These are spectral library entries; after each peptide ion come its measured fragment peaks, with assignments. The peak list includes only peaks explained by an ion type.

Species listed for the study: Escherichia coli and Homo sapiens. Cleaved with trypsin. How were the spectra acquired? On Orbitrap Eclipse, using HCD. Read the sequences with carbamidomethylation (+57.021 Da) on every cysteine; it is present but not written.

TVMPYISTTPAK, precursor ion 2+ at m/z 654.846
104.053 28 M immonium
129.102 37 y1-H2O
130.086 11 y1-NH3
136.076 28 Y immonium
141.102 3 internal PA-CO
147.113 26 y1
169.097 6 internal PA
173.128 100 a2
189.087 4 internal ST
201.106 3 internal MP-CO
201.123 81 b2
218.150 5 y2
229.100 3 internal MP
233.128 21 internal PY-CO
261.123 27 internal PY
315.202 28 y3
332.163 3 b3
374.207 11 internal PYI
392.164 6 internal MPY
416.249 7 y4
489.268 13 y9++
517.297 3 y5
554.789 4 y10++
604.329 20 y6
717.413 18 y7
880.475 13 y8
977.529 37 y9
1108.569 9 y10
Match probability: 99%

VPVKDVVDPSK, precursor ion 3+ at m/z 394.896
84.081 56 K-NH3 immonium
129.102 100 y1-H2O
130.086 10 y1-NH3
147.113 15 y1
169.134 29 a2
197.129 9 b2
234.145 13 y2
313.188 5 y3-H2O
331.197 50 y3
361.872 6 y10+++
446.225 9 y4
539.319 5 b5
759.388 9 y7
887.483 7 y8
Match probability: 99%